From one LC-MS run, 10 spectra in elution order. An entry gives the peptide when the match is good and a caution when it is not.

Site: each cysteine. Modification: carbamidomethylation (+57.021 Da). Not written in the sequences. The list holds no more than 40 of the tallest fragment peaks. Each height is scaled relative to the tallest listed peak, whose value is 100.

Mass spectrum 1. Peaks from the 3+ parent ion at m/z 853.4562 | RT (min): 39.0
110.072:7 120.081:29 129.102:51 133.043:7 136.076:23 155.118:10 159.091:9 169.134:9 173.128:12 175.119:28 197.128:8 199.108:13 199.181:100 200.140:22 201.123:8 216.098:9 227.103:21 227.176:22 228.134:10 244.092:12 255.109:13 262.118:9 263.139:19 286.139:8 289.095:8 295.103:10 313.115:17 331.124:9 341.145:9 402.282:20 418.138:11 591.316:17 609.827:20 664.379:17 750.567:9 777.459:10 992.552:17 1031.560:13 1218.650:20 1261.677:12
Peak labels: immonium F at 120.08 | y1 at 175.12 | int. PE-28 at 199.11 | a2 at 199.18 | int. AK at 200.14 | int. TN at 216.10 | int. PE at 227.10 | b2 at 227.18 | int. EN at 244.09 | int. IGD at 286.14 | int. NPE at 341.15 | y3 at 402.28 | y10(2+) at 609.83 | y5 at 664.38 | y6 at 777.46 | y8 at 992.55 | y10 at 1218.65
Proposed peptide: LIGDAAKNQLTTNPENTIFDVKR
Estimated confidence: 0.90
Intensity explained: 55%
Bonds covered: 7 of 22
Observed mass: 2557.347 Da
Order not shown by the fragments: G3-N13, P14-E15, N16-T17, F19-D20, V21-K22

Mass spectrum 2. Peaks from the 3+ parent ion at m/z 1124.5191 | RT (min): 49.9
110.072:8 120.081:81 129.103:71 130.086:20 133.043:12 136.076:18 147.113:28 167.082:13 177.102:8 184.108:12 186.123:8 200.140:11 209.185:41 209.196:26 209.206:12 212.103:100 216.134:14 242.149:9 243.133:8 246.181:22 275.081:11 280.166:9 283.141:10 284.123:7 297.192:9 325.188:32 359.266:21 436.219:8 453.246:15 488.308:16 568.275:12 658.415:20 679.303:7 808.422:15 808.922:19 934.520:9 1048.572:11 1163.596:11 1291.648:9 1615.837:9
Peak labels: immonium F at 120.08 | y1-18 at 129.10 | y1-17 at 130.09 | immonium C(cam) at 133.04 | immonium Y at 136.08 | y1 at 147.11 | int. PN-28 at 184.11 | int. PN at 212.10 | b2 at 216.13 | int. IQ at 242.15 | int. LE at 243.13 | y2 at 246.18 | int. CN at 275.08 | int. APN at 283.14 | int. PNI at 325.19 | y3 at 359.27 | b4 at 436.22 | int. PNIQ at 453.25 | y4 at 488.31 | int. PNIQD at 568.28 | y6 at 658.42 | b6 at 679.30 | y14(2+) at 808.42 | y14(2+) isotope at 808.92 | y8 at 934.52 | y9 at 1048.57 | y10 at 1163.60 | y11 at 1291.65 | y14 at 1615.84
Proposed peptide: SKYGQDACNVGDEGGFAPNIQDNFEGLELVK
Estimated confidence: 0.90
Intensity explained: 80%
Bonds covered: 13 of 30
Observed mass: 3370.535 Da
Order not shown by the fragments: S1-K2, Y3-G4, Q5-D6, A7-A17, P18-I20, F24-E25, G26-L27

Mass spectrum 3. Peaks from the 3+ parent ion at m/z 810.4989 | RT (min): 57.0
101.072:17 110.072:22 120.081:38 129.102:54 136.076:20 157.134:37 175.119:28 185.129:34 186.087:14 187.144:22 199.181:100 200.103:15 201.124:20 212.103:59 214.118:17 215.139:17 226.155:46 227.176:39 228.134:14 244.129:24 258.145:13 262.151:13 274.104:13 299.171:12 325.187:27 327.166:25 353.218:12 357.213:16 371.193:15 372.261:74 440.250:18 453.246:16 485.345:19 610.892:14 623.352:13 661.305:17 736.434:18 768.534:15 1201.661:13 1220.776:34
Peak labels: immonium Q at 101.07 | y1-18 at 129.10 | a2 at 199.18 | int. GGV at 214.12 | b2 at 227.18 | int. SGV at 244.13 | int. LSG at 258.15 | int. QAV at 299.17 | int. LPN at 325.19 | b4-18 at 353.22 | int. LSGV at 357.21 | y3 at 372.26 | int. PNIQ at 453.25 | y4 at 485.35 | y11(2+) at 610.89 | int. PNIQAV at 623.35 | y7 at 768.53 | y11 at 1220.78
Proposed peptide: LLSGVTIAQGGVLPNIQAVLLPKK
Estimated confidence: 0.60
Observed mass: 2428.475 Da

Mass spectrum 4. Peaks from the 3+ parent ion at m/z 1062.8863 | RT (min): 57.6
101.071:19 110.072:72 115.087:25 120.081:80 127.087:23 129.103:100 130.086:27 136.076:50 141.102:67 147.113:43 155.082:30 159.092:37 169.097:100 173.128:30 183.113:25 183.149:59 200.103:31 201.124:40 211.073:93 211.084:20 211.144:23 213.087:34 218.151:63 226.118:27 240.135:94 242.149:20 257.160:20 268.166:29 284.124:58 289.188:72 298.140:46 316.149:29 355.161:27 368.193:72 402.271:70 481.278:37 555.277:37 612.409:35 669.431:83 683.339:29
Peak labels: immonium Q at 101.07 | immonium F at 120.08 | y1-18 at 129.10 | y1-17 at 130.09 | y1 at 147.11 | a2 at 173.13 | b2-18 at 183.11 | b2 at 201.12 | y2 at 218.15 | int. PAA at 240.14 | int. IGP at 268.17 | int. DPA at 284.12 | y3 at 289.19 | b3-18 at 298.14 | b3 at 316.15 | int. DPAA at 355.16 | int. PAAQ at 368.19 | y4 at 402.27 | int. PAAQL at 481.28 | b6 at 555.28 | y6 at 612.41 | y7 at 669.43 | b7 at 683.34
Proposed peptide: LSDPAAQLQDFVIRQDMACGSTIGPILAAK
Estimated confidence: 0.90
Intensity explained: 61%
Bonds covered: 10 of 29
Observed mass: 3185.637 Da
Order not shown by the fragments: L1-S2, P4-A6, L8-I23, P25-I26

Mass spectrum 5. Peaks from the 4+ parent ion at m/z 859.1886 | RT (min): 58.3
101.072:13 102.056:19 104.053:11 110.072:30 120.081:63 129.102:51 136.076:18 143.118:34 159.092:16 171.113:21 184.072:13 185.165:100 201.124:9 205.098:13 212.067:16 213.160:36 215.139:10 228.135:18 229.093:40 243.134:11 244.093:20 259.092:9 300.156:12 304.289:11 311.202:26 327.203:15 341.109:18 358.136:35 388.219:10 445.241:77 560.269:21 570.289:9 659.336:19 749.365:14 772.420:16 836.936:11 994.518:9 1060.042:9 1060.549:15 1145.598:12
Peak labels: immonium Q at 101.07 | immonium E at 102.06 | immonium M at 104.05 | immonium H at 110.07 | immonium F at 120.08 | y1-18 at 129.10 | immonium Y at 136.08 | int. GI-28 at 143.12 | int. GI at 171.11 | a2 at 185.17 | int. FG at 205.10 | b2 at 213.16 | int. TI at 215.14 | int. IN at 228.14 | int. NN at 229.09 | int. IE at 243.13 | int. NE at 244.09 | int. EE at 259.09 | int. GIE at 300.16 | b3 at 327.20 | int. NNE at 358.14 | y4 at 388.22 | y5 at 445.24 | y6 at 560.27 | b5 at 570.29 | y7 at 659.34 | y8 at 772.42 | y16(2+) at 836.94 | y19(2+) at 994.52 | y20(2+) at 1060.04 | y20(2+) isotope at 1060.55
Proposed peptide: VINNEFGIEEGLMTTIHAYTATQKIVDGPSGK
Estimated confidence: 0.90
Intensity explained: 85%
Bonds covered: 11 of 31
Observed mass: 3432.725 Da
Order not shown by the fragments: V1-I2, N4-E5, F6-L12, T14-I16, H17-K24, P29-K32

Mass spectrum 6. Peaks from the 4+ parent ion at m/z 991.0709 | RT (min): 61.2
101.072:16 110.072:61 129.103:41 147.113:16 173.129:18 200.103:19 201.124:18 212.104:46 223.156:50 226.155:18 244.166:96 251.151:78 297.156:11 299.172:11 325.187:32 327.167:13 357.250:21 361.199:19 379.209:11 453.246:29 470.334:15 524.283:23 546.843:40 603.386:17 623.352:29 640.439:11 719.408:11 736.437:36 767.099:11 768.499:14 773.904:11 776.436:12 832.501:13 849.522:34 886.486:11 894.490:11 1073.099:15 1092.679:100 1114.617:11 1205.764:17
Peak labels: immonium Q at 101.07 | immonium H at 110.07 | y1-18 at 129.10 | y1 at 147.11 | int. LS-28 at 173.13 | int. AQ at 200.10 | int. LS at 201.12 | int. PN at 212.10 | a2 at 223.16 | y2-18 at 226.16 | y2 at 244.17 | b2 at 251.15 | int. VAQ at 299.17 | int. LPN at 325.19 | y3 at 357.25 | b3-18 at 361.20 | b3 at 379.21 | int. PNIQ at 453.25 | y4 at 470.33 | int. PNIQA at 524.28 | y10(2+) at 546.84 | y11(2+) at 603.39 | int. PNIQAV at 623.35 | y6 at 640.44 | y7 at 768.50 | b13(2+) at 773.90 | b25(3+) at 886.49 | b15(2+) at 894.49 | y10 at 1092.68 | y11 at 1205.76
Proposed peptide: HLQLAIRNDEELNKLLSGVTVAQGGVLPNIQAVLLPK
Estimated confidence: 0.75
Lower-ranked matches: HLQLAVRNDEELNKLLSGVTIAQGGVLPNIQAVLLPK (0.15)
Observed mass: 3960.254 Da

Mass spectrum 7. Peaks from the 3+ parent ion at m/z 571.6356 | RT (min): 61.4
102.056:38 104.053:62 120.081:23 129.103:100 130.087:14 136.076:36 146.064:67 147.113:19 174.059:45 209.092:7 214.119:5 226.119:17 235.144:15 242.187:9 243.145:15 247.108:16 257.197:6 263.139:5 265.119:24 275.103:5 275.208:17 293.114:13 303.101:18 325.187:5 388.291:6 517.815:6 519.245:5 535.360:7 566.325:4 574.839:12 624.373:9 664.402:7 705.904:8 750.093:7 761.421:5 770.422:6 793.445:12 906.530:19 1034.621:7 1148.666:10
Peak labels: immonium E at 102.06 | immonium M at 104.05 | immonium F at 120.08 | y1-18 at 129.10 | y1-17 at 130.09 | immonium Y at 136.08 | a1 at 146.06 | y1 at 147.11 | b1 at 174.06 | int. VN at 214.12 | int. YV-28 at 235.14 | int. KL at 242.19 | int. NK at 243.15 | y2-18 at 257.20 | int. YV at 263.14 | int. EY-28 at 265.12 | a2 at 275.10 | y2 at 275.21 | int. EY at 293.11 | b2 at 303.10 | y3 at 388.29 | y8(2+) at 517.82 | int. LEEF at 519.25 | y4 at 535.36 | y9-17(2+) at 566.33 | y9(2+) at 574.84 | y10(2+) at 624.37 | y5 at 664.40 | y11(2+) at 705.90 | y12-18(2+) at 761.42 | y12(2+) at 770.42 | y6 at 793.45 | y7 at 906.53 | y8 at 1034.62 | y9 at 1148.67
Proposed peptide: (+42.01)-MEYVNKLEEFLKK
Estimated confidence: 0.99
Intensity explained: 93%
Bonds covered: 12 of 12
From protein: Receptor expression-enhancing protein (A0A1I8HXC2)
Observed mass: 1711.885 Da
Order not shown by the fragments: none

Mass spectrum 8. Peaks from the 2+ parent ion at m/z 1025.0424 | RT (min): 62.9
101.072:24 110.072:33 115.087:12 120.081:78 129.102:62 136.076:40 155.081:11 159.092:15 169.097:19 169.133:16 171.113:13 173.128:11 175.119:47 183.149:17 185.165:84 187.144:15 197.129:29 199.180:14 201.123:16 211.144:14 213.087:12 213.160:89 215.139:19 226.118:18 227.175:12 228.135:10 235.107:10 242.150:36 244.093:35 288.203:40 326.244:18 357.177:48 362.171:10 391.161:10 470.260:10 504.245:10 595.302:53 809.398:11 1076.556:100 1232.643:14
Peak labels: immonium Q at 101.07 | immonium F at 120.08 | int. PA at 169.10 | int. VP-28 at 169.13 | int. AV at 171.11 | y1 at 175.12 | a2 at 185.17 | int. VP at 197.13 | int. LL-28 at 199.18 | b2 at 213.16 | int. LL at 227.18 | int. LQ at 242.15 | int. QD at 244.09 | b3 at 326.24 | int. LQD at 357.18 | int. VDF at 362.17 | int. QDF at 391.16 | int. LLQD at 470.26 | int. LQDF at 504.25 | y5 at 595.30 | y7 at 809.40 | y10 at 1076.56 | y12 at 1232.64
Proposed peptide: VLLQDFTGVPAVVDFAAMR
Estimated confidence: 0.90
Intensity explained: 69%
Bonds covered: 7 of 18
Observed mass: 2048.070 Da
Order not shown by the fragments: V1-L2, Q4-T7, G8-V9, P10-V12, V13-D14, F15-M18

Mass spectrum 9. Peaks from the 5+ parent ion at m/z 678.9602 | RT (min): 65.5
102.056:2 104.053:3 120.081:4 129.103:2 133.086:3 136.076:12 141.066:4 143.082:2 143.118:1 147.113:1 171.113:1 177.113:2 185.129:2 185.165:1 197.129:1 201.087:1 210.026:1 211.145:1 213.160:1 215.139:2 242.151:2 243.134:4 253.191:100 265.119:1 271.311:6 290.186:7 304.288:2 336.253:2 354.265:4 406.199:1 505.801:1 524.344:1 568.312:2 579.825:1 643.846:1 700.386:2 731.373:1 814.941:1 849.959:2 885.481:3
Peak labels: immonium E at 102.06 | immonium M at 104.05 | a2 at 129.10 | immonium Y at 136.08 | y1 at 147.11 | b7 at 568.31 | y12(2+) at 643.85 | y13(2+) at 700.39 | b8 at 731.37 | y16(2+) at 849.96 | y17(2+) at 885.48
Proposed peptide: VGAGSPVYMAAVLEYLAAEVLELAGNAARDNKK
Estimated confidence: 0.60
Observed mass: 3389.765 Da

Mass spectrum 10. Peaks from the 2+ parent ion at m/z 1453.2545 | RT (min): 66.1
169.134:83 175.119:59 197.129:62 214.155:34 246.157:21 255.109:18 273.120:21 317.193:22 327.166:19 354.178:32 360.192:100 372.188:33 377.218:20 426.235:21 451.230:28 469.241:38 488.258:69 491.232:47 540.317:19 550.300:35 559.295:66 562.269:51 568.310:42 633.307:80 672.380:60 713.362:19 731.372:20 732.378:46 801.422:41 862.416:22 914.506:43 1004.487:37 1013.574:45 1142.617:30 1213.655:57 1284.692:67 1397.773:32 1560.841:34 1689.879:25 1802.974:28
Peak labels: int. PV-28 at 169.13 | y1 at 175.12 | int. PV at 197.13 | y2 at 246.16 | int. GAGS at 273.12 | y3 at 317.19 | b5-18 at 354.18 | int. PVY at 360.19 | b5 at 372.19 | b6-18 at 451.23 | b6 at 469.24 | y5 at 488.26 | int. PVYM at 491.23 | a7 at 540.32 | b7-18 at 550.30 | y6 at 559.30 | int. PVYMA at 562.27 | b7 at 568.31 | int. PVYMAA at 633.31 | y7 at 672.38 | b8-18 at 713.36 | b8 at 731.37 | y8 at 801.42 | b9 at 862.42 | y9 at 914.51 | b11 at 1004.49 | y10 at 1013.57 | y11 at 1142.62 | y12 at 1213.66 | y13 at 1284.69 | y14 at 1397.77 | y15 at 1560.84 | y16 at 1689.88 | y17 at 1802.97
Proposed peptide: VGAGSPVYMAAVLEYLAAEVLELAGNAAR
Estimated confidence: 0.99
Intensity explained: 90%
Bonds covered: 22 of 28
Observed mass: 2904.494 Da
Order not shown by the fragments: V1-S5, G25-N26

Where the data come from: Biological source: Macrostomum lignano. Sample details: strain: DV1. Cleavage enzyme: trypsin. Precursors were fragmented using HCD; instrument: Q Exactive.